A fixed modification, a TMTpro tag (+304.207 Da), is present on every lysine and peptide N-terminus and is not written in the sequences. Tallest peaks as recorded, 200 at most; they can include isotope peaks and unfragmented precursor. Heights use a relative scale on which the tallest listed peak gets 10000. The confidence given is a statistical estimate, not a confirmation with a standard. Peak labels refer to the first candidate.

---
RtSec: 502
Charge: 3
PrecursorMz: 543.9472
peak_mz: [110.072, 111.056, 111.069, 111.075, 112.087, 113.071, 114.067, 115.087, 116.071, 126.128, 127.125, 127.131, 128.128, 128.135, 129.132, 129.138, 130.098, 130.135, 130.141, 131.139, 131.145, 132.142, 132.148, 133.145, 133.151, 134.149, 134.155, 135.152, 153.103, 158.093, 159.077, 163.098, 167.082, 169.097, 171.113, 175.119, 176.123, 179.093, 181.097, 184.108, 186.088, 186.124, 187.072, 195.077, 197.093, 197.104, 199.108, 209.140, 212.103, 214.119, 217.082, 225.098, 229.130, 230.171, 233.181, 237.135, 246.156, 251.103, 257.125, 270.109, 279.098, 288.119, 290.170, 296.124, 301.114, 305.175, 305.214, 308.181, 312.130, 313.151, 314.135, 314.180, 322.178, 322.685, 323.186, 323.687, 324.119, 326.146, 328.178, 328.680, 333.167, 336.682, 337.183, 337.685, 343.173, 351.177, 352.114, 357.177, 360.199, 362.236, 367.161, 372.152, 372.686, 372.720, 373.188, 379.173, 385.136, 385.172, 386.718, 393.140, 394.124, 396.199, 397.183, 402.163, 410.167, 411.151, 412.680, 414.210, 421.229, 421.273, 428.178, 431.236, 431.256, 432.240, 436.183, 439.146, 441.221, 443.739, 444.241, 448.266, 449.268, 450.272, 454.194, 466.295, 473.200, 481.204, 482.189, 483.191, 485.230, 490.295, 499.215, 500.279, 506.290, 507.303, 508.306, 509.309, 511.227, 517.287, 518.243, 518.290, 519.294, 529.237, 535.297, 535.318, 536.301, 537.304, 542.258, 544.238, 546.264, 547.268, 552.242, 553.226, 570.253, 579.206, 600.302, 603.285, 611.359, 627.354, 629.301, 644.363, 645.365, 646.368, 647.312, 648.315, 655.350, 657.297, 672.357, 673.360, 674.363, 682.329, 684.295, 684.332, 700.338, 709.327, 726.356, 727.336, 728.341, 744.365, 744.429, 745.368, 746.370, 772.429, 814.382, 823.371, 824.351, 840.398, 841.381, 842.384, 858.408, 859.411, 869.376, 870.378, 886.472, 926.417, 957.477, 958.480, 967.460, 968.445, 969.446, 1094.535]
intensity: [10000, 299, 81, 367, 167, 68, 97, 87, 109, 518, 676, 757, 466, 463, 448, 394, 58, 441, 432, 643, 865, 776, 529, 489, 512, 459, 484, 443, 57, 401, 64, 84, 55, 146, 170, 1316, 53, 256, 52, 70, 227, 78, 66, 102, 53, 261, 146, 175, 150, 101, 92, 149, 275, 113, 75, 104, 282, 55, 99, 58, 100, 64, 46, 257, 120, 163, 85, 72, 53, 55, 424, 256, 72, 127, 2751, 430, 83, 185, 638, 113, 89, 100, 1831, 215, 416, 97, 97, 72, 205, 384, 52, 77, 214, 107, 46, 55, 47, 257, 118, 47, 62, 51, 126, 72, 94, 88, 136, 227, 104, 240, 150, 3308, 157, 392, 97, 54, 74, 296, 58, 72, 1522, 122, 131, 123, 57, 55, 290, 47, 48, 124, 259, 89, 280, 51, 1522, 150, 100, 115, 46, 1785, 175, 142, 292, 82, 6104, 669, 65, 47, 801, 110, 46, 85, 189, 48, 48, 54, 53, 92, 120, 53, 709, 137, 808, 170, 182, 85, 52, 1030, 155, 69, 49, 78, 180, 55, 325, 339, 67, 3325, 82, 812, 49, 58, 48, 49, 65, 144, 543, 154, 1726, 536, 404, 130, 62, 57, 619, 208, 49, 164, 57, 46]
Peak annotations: y1 (175.119); y2 (246.156); y3 (360.199); y4 (431.236); y5 (546.264); y6 (647.312); y7 (744.365); y7^2 (372.686); y8 (858.408); y9 (957.477); y10 (1094.535); b1 (362.236); b2 (449.268); b3 (536.301); b4 (673.360); b4^2 (337.183); b5 (772.429); b5^2 (386.718); b6 (886.472); b6^2 (443.739); b9^2 (600.302); y1-NH3 (158.093); y2-NH3 (229.130); y3-NH3 (343.173); y4-NH3 (414.210); y5-NH3 (529.237); y6-H2O (629.301); y7-H2O (726.356); y7-NH3 (727.336); y8-H2O (840.398); y8-NH3 (841.381); b2-H2O (431.256); b3-H2O (518.290); b4-H2O (655.350); b4-H2O^2 (328.178); b11-NH3^2 (684.332); a2 (421.273); a3 (508.306); a4 (645.365); a5 (744.429); int(DA-CO) (159.077); int(PT-CO) (171.113); int(PT-H2O) (181.097); int(NP-CO) (184.108); int(AN) (186.088); int(VN-CO) (186.124); int(DA) (187.072); int(SH-CO) (197.104); int(PT) (199.108); int(HV-CO) (209.140); int(NP) (212.103); int(VN) (214.119); int(TD) (217.082); int(SH) (225.098); int(HV) (237.135); int(ANA) (257.125); int(TDA-H2O) (270.109); int(TDA) (288.119); int(PTD-H2O) (296.124); int(DAN) (301.114); int(SSH) (312.130); int(NPT) (313.151); int(PTD) (314.135); int(HVN) (351.177); int(DANA) (372.152); int(PTDA) (385.172); int(TDAN) (402.163); int(NPTD) (428.178); int(PTDAN) (499.215); int(PTDANA) (570.253); immonium H (110.072); immonium R-NH3 (112.087); cleaved tag (305.214); reporter (126.128); reporter (127.125); reporter (127.131); reporter (128.128); reporter (128.135); reporter (129.132); reporter (129.138); reporter (130.135); reporter (130.141); reporter (131.139); reporter (131.145); reporter (132.142); reporter (132.148); reporter (133.145); reporter (133.151); reporter (134.149); reporter (134.155); reporter (135.152); immonium H+i (111.075); y1+i (176.123); b4-H2O^2+i (328.680); b4^2+i (337.685); y7^2+i (373.188); y4+i (432.240); b6^2+i (444.241); b2+i (450.272); a3+i (509.309); b3-H2O+i (519.294); b3+i (537.304); y5+i (547.268); a4+i (646.368); y6+i (648.315); b4+i (674.363); y7-NH3+i (728.341); y7+i (745.368); y7+2i (746.370); y8-NH3+i (842.384); y8+i (859.411); y9+i (958.480)
First choice: GSSHVNPTDANAR (99%)
Modified residues: only the fixed ones | Calculated monoisotopic mass: 1628.8191 Da | Error: +0.4 ppm | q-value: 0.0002 | Protein: Polymeric immunoglobulin receptor (Pigr, O70570) | Protein's organism: Mus musculus | Observed mass: 1628.820 Da | Order not shown by the fragments: none

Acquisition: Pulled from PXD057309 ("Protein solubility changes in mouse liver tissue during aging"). The analysed material came from Mus musculus. Conditions of this sample: run type: fraction series; material: liver; fraction: 15. The protease here was trypsin. Spectra from Orbitrap Exploris 480, fragmentation method HCD.